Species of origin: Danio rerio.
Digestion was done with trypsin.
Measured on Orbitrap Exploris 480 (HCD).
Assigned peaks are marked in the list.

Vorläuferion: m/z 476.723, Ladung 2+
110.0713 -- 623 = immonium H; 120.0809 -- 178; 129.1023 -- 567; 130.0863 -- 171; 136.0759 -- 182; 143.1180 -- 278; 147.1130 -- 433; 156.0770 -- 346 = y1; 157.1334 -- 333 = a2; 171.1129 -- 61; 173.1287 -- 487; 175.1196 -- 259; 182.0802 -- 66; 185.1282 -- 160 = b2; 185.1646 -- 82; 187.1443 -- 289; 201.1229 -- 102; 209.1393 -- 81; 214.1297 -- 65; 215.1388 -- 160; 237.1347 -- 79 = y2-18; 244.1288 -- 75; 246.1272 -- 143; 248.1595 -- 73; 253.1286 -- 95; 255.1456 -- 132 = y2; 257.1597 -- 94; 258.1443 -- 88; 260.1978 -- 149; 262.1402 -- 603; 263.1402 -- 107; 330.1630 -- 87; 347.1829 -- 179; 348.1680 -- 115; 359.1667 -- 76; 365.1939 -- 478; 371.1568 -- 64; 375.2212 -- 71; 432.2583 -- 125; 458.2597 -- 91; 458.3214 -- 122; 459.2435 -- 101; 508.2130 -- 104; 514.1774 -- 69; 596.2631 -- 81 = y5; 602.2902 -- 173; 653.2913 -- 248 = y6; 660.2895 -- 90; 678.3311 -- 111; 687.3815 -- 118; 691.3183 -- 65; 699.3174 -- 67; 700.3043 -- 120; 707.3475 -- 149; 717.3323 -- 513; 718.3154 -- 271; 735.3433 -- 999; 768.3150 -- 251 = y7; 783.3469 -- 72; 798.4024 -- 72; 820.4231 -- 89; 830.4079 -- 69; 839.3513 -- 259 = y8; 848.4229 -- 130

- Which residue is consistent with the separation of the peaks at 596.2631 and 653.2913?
  The step is 57.0282; glycine (G) has residue mass 57.0215 and matches it.

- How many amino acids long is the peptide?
  9 residues in total.

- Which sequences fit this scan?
  1. IADGPDEVH (0.99)